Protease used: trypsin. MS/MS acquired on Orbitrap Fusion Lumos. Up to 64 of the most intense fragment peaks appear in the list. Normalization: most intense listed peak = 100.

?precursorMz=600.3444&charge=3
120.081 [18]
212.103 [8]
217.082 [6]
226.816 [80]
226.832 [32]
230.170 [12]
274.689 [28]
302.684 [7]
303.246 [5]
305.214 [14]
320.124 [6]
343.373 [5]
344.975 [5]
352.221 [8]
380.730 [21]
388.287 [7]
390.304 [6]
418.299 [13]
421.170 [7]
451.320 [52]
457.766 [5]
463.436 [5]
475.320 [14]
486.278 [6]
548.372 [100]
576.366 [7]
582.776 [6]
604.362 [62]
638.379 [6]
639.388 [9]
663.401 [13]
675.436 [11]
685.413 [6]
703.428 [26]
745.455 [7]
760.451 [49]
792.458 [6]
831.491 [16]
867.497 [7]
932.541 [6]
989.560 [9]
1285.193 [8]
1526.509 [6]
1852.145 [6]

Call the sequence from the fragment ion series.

The uncharged mass of the precursor at m/z 600.3444 (3+) is 1798.011 Da.

The y ions, taken from the C-terminus, build up from water plus a proton (19.018):
y1 451.320: +432.302 = K(+304.21)
y2 548.372: +97.052 = P
y3 663.401: +115.029 = D
y5 867.497: +204.096 = a gap (could be F + G, in either order)
From the final y ion to the full peptide (MH+): 931.52 = residues not identified by this step

b ladder, starting at 1.007 for a proton, read from the N-terminus:
b2 475.320: +474.313 = a gap (could be A + V, or G + L/I, after taking off the terminal +304.21, in either order)
b3 604.362: +129.042 = E
b4 703.428: +99.066 = V
b5 760.451: +57.023 = G
b6 831.491: +71.040 = A
b7 932.541: +101.050 = T
b8 989.560: +57.019 = G

b 989.560 plus y 663.401 differs from the neutral mass plus two protons by 147.06 = F

Partial sequence: (474.313 Da)EVGATGFDPK[TMTpro].

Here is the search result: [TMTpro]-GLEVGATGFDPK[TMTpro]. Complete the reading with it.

[TMTpro]-GL weighs 474.313, for the gap of 474.313.
The peptide's calculated mass is 1798.012 Da.

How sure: very strong, 98%
Peak labels:
| m/z | ion |
|---|---|
| 451.320 | y1 +K[TMTpro] |
| 548.372 | y2 +P |
| 274.689 | y2(2+) |
| 663.401 | y3 +D |
| 867.497 | y5 +GF |
| 475.320 | b2 +[TMTpro]-GL |
| 604.362 | b3 +E |
| 703.428 | b4 +V |
| 760.451 | b5 +G |
| 831.491 | b6 +A |
| 932.541 | b7 +T |
| 989.560 | b8 +G |
| 792.458 | y4-H2O |
| 685.413 | b4-H2O |
| 576.366 | a3 |
| 675.436 | a4 |
| 320.124 | GFD internal |
| 421.170 | TGFD internal |
| 120.081 | immonium F |
| 305.214 | whole tag |